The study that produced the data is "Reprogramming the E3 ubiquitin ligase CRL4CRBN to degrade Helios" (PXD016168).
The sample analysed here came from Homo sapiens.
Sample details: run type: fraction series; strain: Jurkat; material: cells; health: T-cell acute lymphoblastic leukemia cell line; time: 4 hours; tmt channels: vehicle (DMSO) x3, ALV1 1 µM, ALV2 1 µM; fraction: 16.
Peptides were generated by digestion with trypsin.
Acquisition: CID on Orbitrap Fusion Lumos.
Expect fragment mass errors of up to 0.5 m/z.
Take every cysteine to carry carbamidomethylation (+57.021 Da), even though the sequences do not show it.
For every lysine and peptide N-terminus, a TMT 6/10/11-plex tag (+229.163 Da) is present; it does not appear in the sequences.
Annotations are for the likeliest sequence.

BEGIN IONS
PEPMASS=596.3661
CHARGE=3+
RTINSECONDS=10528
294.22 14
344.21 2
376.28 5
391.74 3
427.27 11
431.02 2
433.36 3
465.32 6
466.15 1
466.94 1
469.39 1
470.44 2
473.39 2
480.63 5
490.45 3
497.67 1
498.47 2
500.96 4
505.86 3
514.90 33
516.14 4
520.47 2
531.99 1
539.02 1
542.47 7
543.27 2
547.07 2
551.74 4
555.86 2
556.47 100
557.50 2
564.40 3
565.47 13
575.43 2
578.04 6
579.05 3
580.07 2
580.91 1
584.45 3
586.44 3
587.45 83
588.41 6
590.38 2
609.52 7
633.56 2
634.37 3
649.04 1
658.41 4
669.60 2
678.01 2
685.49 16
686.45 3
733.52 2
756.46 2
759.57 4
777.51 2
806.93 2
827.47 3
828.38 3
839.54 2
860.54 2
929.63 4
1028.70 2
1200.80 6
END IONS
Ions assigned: 556.47 [b9-H2O++]; 587.45 [y3+]; 514.90 [b8++]; 685.49 [b5+]; 294.22 [y3++]; 565.47 [b9++]; 588.41 [y3+ 13C]; 465.32 [b7++]; 1200.80 [b10+]; 376.28 [y1+]; 658.41 [y4+]; 929.63 [b7+]; 759.57 [y5+]; 686.45 [b5+ 13C]; 505.86 [b8-H2O++]; 490.45 [y2+]; 1028.70 [b8+]; 473.39 [y2-NH3+]
Leading candidate: ALTGLPFVTAPNK
Reliability: 99%
PTMs: only the fixed ones
Elemental formula: C78[13C]8H141N17[15N]2O21
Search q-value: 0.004
Protein: Fumarate hydratase, mitochondrial (FH, P07954)
Position in protein: 299-311
Stretches of unproven order: A1-L5, P6-F7